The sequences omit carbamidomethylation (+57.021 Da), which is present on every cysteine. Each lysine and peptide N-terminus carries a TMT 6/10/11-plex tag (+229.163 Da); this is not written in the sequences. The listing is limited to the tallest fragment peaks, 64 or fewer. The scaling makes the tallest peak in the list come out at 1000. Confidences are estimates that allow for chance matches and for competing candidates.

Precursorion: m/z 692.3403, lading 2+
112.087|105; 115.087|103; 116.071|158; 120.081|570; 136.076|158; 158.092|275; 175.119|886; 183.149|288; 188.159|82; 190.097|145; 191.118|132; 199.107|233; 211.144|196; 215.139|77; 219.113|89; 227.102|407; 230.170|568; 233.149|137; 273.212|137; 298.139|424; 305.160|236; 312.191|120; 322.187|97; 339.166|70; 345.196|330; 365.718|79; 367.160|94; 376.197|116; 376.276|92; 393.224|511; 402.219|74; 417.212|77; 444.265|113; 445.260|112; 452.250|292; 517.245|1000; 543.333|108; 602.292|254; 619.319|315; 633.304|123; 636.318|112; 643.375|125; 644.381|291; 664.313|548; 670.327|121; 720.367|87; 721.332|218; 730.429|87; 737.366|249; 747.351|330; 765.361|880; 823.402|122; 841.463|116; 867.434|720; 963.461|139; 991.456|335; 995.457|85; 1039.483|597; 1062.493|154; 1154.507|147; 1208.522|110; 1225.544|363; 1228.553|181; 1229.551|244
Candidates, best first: {"DGDFTPEAFR": 0.99}
Mods: only the fixed ones
Precursor mass error: -0.6 ppm
Cleavages seen: 8 of 9
Protein: Eukaryotic translation initiation factor 3 subunit H (eIF3h, Q9U9Q4)
Location: 160-169
Organism: Drosophila melanogaster
Residues whose order the peaks leave open: P6-E7
Interpreted peaks: 112.087 -> immonium R-NH3, 120.081 -> immonium F, 158.092 -> y1-NH3, 175.119 -> y1, 191.118 -> int AF-CO, 199.107 -> int TP, 219.113 -> int AF, 227.102 -> int PE, 230.170 -> cleaved tag, 298.139 -> int PEA, 305.160 -> y2-NH3, 322.187 -> y2, 345.196 -> b1, 376.197 -> y3-NH3, 393.224 -> y3, 402.219 -> b2, 517.245 -> b3, 602.292 -> y5-NH3, 619.319 -> y5, 636.318 -> a4, 664.313 -> b4, 720.367 -> y6, 737.366 -> a5, 747.351 -> b5-H2O, 765.361 -> b5, 867.434 -> y7, 963.461 -> a7, 991.456 -> b7, 1039.483 -> y9, 1062.493 -> b8

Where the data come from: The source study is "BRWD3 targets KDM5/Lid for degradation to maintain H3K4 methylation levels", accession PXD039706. Sample source (organism): Drosophila melanogaster. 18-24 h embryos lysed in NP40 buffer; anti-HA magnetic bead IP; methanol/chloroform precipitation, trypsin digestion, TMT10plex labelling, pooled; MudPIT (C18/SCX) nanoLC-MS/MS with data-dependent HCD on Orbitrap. Sample details: material: embryos; time: 18-24 h after egg laying; extract: anti-HA immunoprecipitation; mixed conditions: BRWD3-HA IP and Oregon-R control IP, 3 replicates each. Digestion enzyme: trypsin. Acquisition details: instrument Orbitrap Fusion, fragmentation HCD.